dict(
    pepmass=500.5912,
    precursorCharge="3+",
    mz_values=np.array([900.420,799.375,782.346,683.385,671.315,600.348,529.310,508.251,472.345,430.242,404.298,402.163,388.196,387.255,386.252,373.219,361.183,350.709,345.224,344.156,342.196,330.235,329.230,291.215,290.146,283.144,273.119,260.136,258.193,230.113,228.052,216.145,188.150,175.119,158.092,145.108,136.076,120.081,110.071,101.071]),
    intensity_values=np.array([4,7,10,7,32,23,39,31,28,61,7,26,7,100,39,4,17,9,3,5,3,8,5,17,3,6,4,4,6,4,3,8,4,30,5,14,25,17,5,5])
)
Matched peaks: y1 at 175.119 | y2 at 290.146 | y3 at 361.183 | y4 at 508.251 | y5 at 671.315 | y6 at 799.375 | y7 at 900.420 | b1 at 258.193 | b3 at 430.242 | b4 at 529.310 | b5 at 600.348 | y1-NH3 at 158.092 | y2-NH3 at 273.119 | y3-NH3 at 344.156 | y6-NH3 at 782.346 | b6-H2O at 683.385 | internal-TQ at 230.113 | imm. Q at 101.071 | imm. F at 120.081 | imm. Y at 136.076 | whole tag at 145.108
Peptide call: [iTRAQ4plex]-IGDVATQYFADR
Confidence in the match: 0.99
PTMs: an iTRAQ 4-plex tag on the N-terminus; Chemical formula: C64[13C]3H102N17[15N]O21; Precursor error: -1.3 ppm; Share of listed intensity explained: 55%; Cleavages seen: 10 of 11; Source protein: T-complex protein 1 subunit eta (Cct7, P80313); Protein's organism: Mus musculus; Order not shown by the fragments: G2-D3

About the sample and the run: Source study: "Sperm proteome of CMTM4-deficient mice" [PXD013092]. This one is from Mus musculus. The sample: material: sperm; itraq mix: Cmtm4 knockout and wild type. Proteins were cut into peptides with trypsin. Acquisition was done on Q Exactive.